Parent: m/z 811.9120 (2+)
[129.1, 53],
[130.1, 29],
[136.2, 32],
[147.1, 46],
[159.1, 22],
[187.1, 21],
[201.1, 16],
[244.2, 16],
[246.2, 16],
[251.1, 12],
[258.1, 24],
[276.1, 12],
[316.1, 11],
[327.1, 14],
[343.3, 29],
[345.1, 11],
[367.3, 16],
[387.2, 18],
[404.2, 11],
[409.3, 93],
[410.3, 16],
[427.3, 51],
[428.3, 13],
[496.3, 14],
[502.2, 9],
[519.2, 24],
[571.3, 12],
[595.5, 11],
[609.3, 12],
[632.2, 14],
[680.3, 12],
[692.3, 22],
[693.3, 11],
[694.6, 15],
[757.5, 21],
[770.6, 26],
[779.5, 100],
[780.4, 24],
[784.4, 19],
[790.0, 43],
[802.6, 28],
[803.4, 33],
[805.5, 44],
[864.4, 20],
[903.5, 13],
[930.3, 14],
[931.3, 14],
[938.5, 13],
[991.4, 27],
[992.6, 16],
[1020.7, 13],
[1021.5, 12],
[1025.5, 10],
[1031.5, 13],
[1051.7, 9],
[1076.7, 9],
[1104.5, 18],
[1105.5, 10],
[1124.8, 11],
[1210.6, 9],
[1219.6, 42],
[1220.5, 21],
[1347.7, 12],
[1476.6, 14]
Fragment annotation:
147.1: y1 +K
276.1: y2 +E
404.2: y3 +Q
519.2: y4 +D
632.2: y5 +L
258.1: b2 +TR
692.3: b6
805.5: b7 +I
991.4: b8 +W
496.3: b8^2+
1104.5: b9 +L
1219.6: b10 +D
1347.7: b11 +Q
1476.6: b12 +E
129.1: y1-18
387.2: y3-17
502.2: y4-17
136.2: Imm-Y
159.1: Imm-W
693.3: b6 M+1
1105.5: b9 M+1
1220.5: b10 M+1
Call: TRAYAEIWLDQEK, probability 99%
Intensity explained: 36%; Cleavages seen: 8 of 12; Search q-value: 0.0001; Measured neutral mass: 1621.809 Da

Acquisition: The sample was digested using trypsin. Fragmentation by HCD; spectra measured on Orbitrap Fusion. Fragment m/z values are accurate only to about 0.5.